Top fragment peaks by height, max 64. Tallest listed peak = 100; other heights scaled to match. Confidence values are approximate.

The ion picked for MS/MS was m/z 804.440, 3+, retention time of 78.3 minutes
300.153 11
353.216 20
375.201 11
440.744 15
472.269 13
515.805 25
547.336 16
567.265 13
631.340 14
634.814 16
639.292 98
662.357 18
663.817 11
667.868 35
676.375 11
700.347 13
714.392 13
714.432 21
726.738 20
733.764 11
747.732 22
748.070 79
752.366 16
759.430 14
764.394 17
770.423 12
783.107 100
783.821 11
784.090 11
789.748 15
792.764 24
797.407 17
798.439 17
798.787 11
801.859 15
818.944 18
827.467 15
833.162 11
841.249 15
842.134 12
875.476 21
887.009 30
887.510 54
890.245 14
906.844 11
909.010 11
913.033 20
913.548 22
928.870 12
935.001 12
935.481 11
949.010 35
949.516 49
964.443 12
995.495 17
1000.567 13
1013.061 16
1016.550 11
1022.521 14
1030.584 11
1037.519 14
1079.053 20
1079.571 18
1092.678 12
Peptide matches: {"AVTDKFLAAIISSVDKIPYGM(+15.99)R": "fairly high"}
Theoretical neutral mass: 2410.2930 Da | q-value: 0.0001
Annotation:
ion	m/z
y5	639.292
y6	752.366
y7++	440.744
y8	995.495
y11++	634.814
y15++	818.944
y16++	875.476
y17++	949.010
y18++	1013.061
y20+++	747.732
b6	662.357
b10	1030.584
b10++	515.805
b17++	887.009
prec-CH4SO+++	783.107
prec-H2O+++	798.439
b17++ iso1	887.510
y17++ iso1	949.516

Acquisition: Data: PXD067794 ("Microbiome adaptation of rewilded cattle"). The sample was taken from Bos taurus. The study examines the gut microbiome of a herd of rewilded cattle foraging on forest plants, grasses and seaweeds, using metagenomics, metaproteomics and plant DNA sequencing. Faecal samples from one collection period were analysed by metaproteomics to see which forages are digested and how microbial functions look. Conditions of this sample: material: feces; setting: rewilded free-ranging herd, forest and coastal foraging; extract: microbial cell protein, in-gel tryptic digest. Proteolysis was carried out with trypsin. Spectra were acquired on timsTOF Pro.